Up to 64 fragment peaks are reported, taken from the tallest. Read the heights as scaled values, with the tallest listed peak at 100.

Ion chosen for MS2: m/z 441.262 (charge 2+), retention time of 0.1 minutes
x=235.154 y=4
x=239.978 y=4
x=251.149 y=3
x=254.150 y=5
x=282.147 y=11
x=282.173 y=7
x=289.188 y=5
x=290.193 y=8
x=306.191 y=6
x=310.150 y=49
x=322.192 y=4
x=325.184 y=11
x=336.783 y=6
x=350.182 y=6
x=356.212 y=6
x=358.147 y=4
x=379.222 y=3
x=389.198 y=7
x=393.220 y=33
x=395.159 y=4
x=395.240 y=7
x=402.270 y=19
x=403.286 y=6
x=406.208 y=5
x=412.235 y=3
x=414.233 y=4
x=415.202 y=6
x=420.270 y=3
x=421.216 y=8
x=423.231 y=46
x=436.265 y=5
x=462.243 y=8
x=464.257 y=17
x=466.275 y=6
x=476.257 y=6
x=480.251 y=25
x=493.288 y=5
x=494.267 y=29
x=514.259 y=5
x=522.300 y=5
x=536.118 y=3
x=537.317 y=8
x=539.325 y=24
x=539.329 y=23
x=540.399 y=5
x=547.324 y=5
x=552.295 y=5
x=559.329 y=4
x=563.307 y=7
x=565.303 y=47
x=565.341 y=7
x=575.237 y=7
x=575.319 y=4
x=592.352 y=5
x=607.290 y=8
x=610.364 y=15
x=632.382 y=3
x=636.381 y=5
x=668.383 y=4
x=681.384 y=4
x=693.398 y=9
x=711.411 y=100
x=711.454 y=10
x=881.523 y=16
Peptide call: AVTAHLAAK, secure
PTMs: none; Elemental formula: C39H68N12O11; Share of listed intensity explained: 52%; Backbone bonds with an ion: 5 of 8; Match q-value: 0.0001; From protein: UDP-glucose ceramide glucosyltransferase-like 1 (UGGT2, A0AAA9RVW3); Position in protein: 32-40; Taxon: Bos taurus; Observed mass: 880.509 Da; Order taken from the database: A1-V2, A7-K9
Ion assignments:
711.411	y7
310.150	int TAH
423.231	int TAHL
393.220	int AHLA
480.251	b5
539.329	y5
402.270	y4
881.523	prec
610.364	y6
325.184	b4-H2O
693.398	y7-H2O
462.243	b5-H2O
356.212	y7++
254.150	b3-H2O
522.300	y5-NH3
289.188	y3
575.319	b6-H2O

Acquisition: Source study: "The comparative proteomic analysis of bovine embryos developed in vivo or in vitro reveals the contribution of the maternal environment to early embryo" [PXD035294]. Sample source (organism): Bos taurus. The protease here was trypsin. Instrument | timsTOF.